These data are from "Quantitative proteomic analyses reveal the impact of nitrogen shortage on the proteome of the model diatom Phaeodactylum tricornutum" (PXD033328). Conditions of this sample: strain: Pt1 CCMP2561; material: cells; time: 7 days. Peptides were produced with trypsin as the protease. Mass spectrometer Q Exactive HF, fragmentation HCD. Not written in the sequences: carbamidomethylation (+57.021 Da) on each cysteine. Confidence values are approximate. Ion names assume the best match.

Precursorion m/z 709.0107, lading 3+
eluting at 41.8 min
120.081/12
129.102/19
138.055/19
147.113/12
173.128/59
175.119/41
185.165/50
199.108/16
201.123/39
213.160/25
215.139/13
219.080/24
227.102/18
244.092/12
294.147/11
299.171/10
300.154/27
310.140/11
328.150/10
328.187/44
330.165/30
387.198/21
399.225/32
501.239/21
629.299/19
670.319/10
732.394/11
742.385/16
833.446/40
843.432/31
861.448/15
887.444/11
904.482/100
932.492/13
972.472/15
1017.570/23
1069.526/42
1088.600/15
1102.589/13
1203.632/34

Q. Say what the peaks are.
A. y1 at 175.119, y3 at 387.198, y4 at 501.239, y5 at 629.299, y6 at 742.385, y7 at 843.432, y8 at 972.472, y9 at 1069.526, b3 at 299.171, b7 at 670.319, int(DAG) at 244.092, int(TPE-H2O) at 310.140, int(TPE) at 328.150

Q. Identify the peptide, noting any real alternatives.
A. QAVQDAGLGDTPETLQNPDR
Est. probability: 99%
Apparently also in the isolation window: VIDAIATQNITTR, 2+, precursor 708.40. Ions: b2 at 213.160, b3 at 328.187, b4 at 399.225, y7 at 833.446, y8 at 904.482, y9 at 1017.570, y10 at 1088.600, y11 at 1203.632